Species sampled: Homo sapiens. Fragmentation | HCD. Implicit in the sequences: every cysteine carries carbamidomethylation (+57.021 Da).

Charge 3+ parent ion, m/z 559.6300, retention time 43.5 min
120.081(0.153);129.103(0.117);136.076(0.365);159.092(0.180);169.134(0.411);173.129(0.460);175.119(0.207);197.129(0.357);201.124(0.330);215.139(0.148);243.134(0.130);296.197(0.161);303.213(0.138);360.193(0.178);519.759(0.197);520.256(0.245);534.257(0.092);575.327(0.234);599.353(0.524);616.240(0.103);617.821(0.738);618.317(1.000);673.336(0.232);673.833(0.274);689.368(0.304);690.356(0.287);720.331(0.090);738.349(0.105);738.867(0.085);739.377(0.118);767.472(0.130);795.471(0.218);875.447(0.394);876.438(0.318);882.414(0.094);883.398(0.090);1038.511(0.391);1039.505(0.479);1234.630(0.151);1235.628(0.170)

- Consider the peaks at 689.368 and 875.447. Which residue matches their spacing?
  Subtraction gives 186.079, which matches the residue mass of tryptophan (W) (186.079).

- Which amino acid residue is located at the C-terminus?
  R, arginine.

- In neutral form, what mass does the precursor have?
  1675.868 Da [(m/z − 1.00728) × 3].

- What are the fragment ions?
  175.119: y1 +R
303.213: y2 +K
575.327: y5 +SAN
689.368: y6 +N
875.447: y7 +W
1038.511: y8 +Y
519.759: y8++
1234.630: y10 +PV
617.821: y10++
201.124: b2 +LS
673.336: y11-H2O++
673.833: y11-NH3++
296.197: b3-H2O
173.129: a2
169.134: internal PV-CO
197.129: internal PV
215.139: internal LE-CO
243.134: internal LE
360.193: internal PVY
136.076: imm. Y
159.092: imm. W
520.256: y8++ iso1
618.317: y10++ iso1
1235.628: y10 iso1

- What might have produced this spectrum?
  LSLEPVYWNSANKR (high)